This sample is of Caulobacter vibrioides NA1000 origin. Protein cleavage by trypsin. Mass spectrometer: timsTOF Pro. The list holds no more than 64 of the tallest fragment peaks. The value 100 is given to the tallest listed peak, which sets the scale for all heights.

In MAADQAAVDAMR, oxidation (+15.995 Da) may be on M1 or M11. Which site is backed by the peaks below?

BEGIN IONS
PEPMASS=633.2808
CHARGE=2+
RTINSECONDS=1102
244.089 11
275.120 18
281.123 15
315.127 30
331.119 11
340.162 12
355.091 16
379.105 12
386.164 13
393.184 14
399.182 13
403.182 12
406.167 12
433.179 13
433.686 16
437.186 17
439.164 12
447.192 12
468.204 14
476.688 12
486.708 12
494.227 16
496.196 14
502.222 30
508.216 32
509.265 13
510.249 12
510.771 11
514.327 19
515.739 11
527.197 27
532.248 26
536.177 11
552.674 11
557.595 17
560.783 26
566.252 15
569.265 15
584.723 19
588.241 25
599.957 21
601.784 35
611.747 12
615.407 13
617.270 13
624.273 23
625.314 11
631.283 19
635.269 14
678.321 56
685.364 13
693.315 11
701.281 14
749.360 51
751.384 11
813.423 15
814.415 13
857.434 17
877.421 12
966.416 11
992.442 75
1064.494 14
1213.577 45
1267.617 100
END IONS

The observation of y6 at 678.321, y7 at 749.360 and y9 at 992.442 is consistent with M11 and inconsistent with M1. The location is M11: MAADQAAVDAM[+15.9949]R.

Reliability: 99%
Peak annotations:
393.184 y3
508.216 y4
678.321 y6
749.360 y7
877.421 y8
992.442 y9
532.248 y10++
588.241 b6
685.364 y7-CH4SO
813.423 y8-CH4SO
624.273 parent-H2O++
315.127 ADQ internal
386.164 AADQ internal